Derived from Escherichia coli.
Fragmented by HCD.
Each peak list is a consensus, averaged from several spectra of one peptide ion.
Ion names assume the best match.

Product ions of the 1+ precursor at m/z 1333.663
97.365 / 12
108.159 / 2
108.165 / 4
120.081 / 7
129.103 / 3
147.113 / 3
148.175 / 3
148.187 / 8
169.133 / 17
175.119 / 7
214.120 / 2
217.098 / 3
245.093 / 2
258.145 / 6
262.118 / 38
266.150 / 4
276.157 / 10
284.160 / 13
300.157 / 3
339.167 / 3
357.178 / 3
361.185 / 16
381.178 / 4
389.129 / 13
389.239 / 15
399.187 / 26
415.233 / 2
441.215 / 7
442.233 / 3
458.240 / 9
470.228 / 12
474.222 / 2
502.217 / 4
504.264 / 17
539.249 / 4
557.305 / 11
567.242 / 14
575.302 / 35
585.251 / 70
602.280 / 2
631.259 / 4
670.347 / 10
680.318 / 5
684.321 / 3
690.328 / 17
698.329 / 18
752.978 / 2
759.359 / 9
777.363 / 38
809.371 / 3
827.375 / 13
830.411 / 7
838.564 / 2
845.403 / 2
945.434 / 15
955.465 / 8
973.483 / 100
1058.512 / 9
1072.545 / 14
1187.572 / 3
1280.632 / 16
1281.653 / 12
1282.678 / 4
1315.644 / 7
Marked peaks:
- y1, 147.11
- y2, 276.16
- y3, 389.24
- y4, 504.26
- y5, 575.30
- y6, 690.33
- y7, 777.36
- y9, 973.48
- y10, 1072.55
- b2, 262.12
- b3, 361.19
- b4, 458.24
- b5, 557.31
- b7, 759.36
- b8, 830.41
- b9, 945.43
- b10, 1058.51
- b11, 1187.57
- y1-18, 129.10
- y2-18, 258.15
- y9-18, 955.47
- prec-18, 1315.64
- internal-NV, 214.12
- internal-PVS-18, 266.15
- internal-PVS, 284.16
- internal-ADI, 300.16
- internal-SDAD, 389.13
- internal-PVSD, 399.19
- internal-PVSDA, 470.23
- internal-PVSDAD, 585.25
- immonium F, 120.08
Peptide call: FNVPVSDADIEK
Estimated confidence: confident
Mods: none
Elemental formula: C59H92N14O21
Bond coverage: 10 of 11
Residues whose order the peaks leave open: F1-N2